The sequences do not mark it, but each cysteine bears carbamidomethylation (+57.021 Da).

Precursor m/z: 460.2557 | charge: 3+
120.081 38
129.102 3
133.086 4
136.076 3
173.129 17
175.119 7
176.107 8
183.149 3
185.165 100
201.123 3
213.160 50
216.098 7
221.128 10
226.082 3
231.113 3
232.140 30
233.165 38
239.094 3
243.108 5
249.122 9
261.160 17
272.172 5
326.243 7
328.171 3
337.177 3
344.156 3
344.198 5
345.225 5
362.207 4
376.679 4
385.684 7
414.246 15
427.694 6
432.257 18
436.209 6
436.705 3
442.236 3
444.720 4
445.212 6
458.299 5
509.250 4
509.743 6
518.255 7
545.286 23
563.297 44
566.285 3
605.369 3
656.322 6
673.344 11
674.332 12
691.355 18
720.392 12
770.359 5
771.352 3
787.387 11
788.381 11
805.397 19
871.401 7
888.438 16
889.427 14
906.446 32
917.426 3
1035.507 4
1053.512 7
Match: LVIFTNQMSIGR [secure]
Mass error: +1.0 ppm | Share of listed intensity explained: 82% | Order not fixed by the main ion series: L1-V2
Peak annotations:
m/z 120.08: immonium F
m/z 173.13: SI-CO internal
m/z 175.12: y1
m/z 185.17: a2
m/z 201.12: SI internal
m/z 213.16: b2
m/z 216.10: TN internal
m/z 221.13: FT-CO internal
m/z 231.11: FT-H2O internal
m/z 232.14: y2
m/z 233.17: IF-CO internal
m/z 243.11: NQ internal
m/z 249.12: FT internal
m/z 261.16: IF internal
m/z 326.24: b3
m/z 337.18: y6-H2O++
m/z 344.16: TNQ internal
m/z 344.20: IFT-H2O internal
m/z 345.23: y3
m/z 362.21: IFT internal
m/z 414.25: y4-H2O
m/z 432.26: y4
m/z 444.72: y8-H2O++
m/z 445.21: y8-NH3++
m/z 518.26: y9-H2O++
m/z 545.29: y5-H2O
m/z 563.30: y5
m/z 673.34: y6-H2O
m/z 674.33: y6-NH3
m/z 691.36: y6
m/z 787.39: y7-H2O
m/z 805.40: y7
m/z 888.44: y8-H2O
m/z 889.43: y8-NH3
m/z 906.45: y8
m/z 1035.51: y9-H2O
m/z 1053.51: y9

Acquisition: Sample species: Homo sapiens. Peptides were generated by digestion with trypsin. The experiment used HCD for fragmentation.